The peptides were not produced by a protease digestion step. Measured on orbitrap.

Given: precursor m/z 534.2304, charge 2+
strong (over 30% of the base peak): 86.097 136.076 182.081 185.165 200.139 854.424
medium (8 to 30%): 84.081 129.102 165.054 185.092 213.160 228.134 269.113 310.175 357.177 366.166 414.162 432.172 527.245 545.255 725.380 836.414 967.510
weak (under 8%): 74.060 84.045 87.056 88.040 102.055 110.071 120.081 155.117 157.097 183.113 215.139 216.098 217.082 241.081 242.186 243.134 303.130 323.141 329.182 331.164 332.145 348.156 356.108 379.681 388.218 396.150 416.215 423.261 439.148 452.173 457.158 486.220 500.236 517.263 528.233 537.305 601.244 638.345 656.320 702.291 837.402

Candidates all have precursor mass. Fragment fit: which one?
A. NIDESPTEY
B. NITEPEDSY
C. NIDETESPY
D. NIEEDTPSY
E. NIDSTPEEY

D, sequence NIEEDTPSY.

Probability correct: 0.99
Peak identities:
| m/z | ion |
|---|---|
| 86.097 | imm(L/I) |
| 136.076 | imm(Y) |
| 200.139 | a2 |
| 182.081 | y1 |
| 366.166 | y3 |
| 228.134 | b2 |
| 269.113 | y2 |
| 357.177 | b3 |
| 702.291 | b6 |
| 348.156 | y3-H2O |
| 84.045 | imm(E-H2O) |
| 88.040 | imm(D) |
| 87.056 | a1 |
| 74.060 | imm(T) |
| 102.055 | imm(E) |
| 601.244 | b5 |
| 486.220 | b4 |
| 329.182 | a3 |